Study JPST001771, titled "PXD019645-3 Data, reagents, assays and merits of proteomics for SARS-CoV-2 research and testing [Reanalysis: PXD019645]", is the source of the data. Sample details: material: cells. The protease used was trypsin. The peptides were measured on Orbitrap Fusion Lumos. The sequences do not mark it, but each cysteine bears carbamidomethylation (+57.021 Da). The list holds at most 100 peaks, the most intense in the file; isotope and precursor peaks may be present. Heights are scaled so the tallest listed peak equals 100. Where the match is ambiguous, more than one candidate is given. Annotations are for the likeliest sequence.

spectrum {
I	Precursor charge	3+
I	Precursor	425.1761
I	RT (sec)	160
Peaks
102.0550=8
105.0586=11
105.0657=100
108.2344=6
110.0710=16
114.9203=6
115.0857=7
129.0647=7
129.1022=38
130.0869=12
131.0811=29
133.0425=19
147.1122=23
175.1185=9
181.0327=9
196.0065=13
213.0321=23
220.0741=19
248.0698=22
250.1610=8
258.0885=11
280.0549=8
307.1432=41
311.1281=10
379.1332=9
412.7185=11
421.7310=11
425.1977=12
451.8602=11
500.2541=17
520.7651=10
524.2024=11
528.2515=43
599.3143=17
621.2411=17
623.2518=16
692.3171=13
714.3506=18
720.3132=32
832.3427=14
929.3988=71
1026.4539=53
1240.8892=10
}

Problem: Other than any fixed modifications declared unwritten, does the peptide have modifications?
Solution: No, nothing to report.

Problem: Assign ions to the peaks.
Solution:
102.0550,imm. E
110.0710,imm. H
129.1022,y1-H2O
130.0869,y1-NH3
133.0425,imm. C(cam)
147.1122,y1
220.0741,a2
248.0698,b2
307.1432,y2
621.2411,PPCHE internal
720.3132,PPCHEV internal
832.3427,y6
929.3988,y7
1026.4539,y8

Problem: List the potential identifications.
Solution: SCPPCHEVCK
How sure: confident, 99%
Other possibilities: nothing close

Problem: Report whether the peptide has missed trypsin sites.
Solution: Count: 0.